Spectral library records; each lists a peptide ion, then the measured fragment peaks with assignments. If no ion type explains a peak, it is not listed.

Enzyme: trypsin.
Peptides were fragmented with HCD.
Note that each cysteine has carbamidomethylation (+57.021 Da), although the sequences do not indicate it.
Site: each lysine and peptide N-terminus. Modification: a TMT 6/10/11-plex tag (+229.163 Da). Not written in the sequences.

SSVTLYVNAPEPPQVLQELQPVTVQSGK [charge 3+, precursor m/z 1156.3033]
136.075 9 imm(Y)
226.117 12 int. PQ
227.101 9 int. PE
230.169 29 cleaved tag
242.148 11 int. LQ
298.174 8 int. PVT
323.169 31 int. PPQ
325.185 11 int. PQV
371.190 10 int. LQE
376.273 19 y1
404.231 8 b2
422.237 34 int. PPQV
433.294 19 y2
503.299 17 b3
520.325 30 y3
535.319 16 int. PPQVL
604.345 34 b4
648.382 36 y4
663.378 16 int. PPQVLQ
689.435 8 a5
699.418 10 b5-H2O
717.428 63 b5
747.450 17 y5
848.497 28 y6
852.495 8 a6
880.490 68 b6
979.558 41 b7
1044.616 100 y8
1093.600 54 b8
1164.637 47 b9
1172.674 11 y9
1285.759 8 y10
1390.730 21 b11
Posterior probability: 0.99

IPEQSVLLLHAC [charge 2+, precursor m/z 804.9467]
110.070 100 imm(H)
179.047 6 y1
181.107 12 int. HA-CO
209.102 31 int. HA
227.101 6 int. PE
230.169 68 cleaved tag
250.084 10 y2
251.149 13 int. LH
315.257 30 a1
322.185 6 int. LHA
343.252 40 b1
355.159 20 int. PEQ
387.142 25 y3
442.190 7 int. PEQS
500.225 4 y4
541.257 7 int. PEQSV
569.345 13 b3
654.340 11 int. PEQSVL
697.402 12 b4
766.423 29 b5-H2O
784.434 40 b5
855.506 13 a6
865.491 6 b6-H2O
883.501 52 b6
968.590 7 a7
996.584 58 b7
1109.668 33 b8
1222.751 9 b9
Posterior probability: 0.99